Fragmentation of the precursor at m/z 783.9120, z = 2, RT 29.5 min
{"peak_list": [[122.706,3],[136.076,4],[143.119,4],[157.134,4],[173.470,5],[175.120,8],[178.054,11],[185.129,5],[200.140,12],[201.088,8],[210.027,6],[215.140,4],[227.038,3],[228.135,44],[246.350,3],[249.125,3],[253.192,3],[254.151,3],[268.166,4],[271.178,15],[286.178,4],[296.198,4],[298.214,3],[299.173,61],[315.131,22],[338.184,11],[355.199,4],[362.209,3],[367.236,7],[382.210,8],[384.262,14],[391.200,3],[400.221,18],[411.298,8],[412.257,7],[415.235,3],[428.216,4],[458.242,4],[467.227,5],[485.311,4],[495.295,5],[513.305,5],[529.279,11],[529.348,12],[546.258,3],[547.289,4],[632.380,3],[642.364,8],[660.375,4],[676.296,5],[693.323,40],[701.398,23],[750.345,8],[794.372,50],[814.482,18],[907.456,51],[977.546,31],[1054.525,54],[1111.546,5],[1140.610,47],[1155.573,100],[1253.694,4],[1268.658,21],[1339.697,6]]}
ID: GGIAITFITPEEYR
Chance of being right: 0.99
Modified residues: none | Intensity explained: 65% | Bonds covered: 10 of 13 | Protein match: DEAD-box ATP-dependent RNA helicase RhpA (DeaD, Q1Q7A6) | Location: 338-351 | Protein's organism: Kuenenia stuttgartiensis | Observed mass: 1565.809 Da
Fragment ions:
136.076 Y immonium
157.134 int IA-CO
175.120 y1
185.129 int IA
200.140 a3
215.140 int IT
228.135 b3
249.125 int TF
268.166 int AIT-H2O
271.178 a4
286.178 int AIT
298.214 int IAI
299.173 b4
338.184 y2
362.209 int ITF
384.262 a5
412.257 b5
467.227 y3
485.311 a6
495.295 b6-H2O
513.305 b6
632.380 a7
642.364 b7-H2O
660.375 b7
676.296 y5-NH3
693.323 y5
794.372 y6
907.456 y7
1054.525 y8
1155.573 y9
1268.658 y10
1339.697 y11

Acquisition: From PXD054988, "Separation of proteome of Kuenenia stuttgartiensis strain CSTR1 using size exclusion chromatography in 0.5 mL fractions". Species sampled: Candidatus Kuenenia stuttgartensis. French press lysis, SEC (Superdex 200, 100 mM ammonium bicarbonate), GAPDH internal standard, DTT/IAA, trypsin digestion, C18 desalting, nano-LC-MS/MS on Orbitrap Fusion, 60 min gradient. Experimental condition: run type: fraction series; strain: CSTR1; material: cell extract; extract: size exclusion fraction F4 (0.5 mL); fraction: F4. Cleavage enzyme: trypsin. The mass spectrometer used was Orbitrap Fusion, with HCD as the fragmentation method.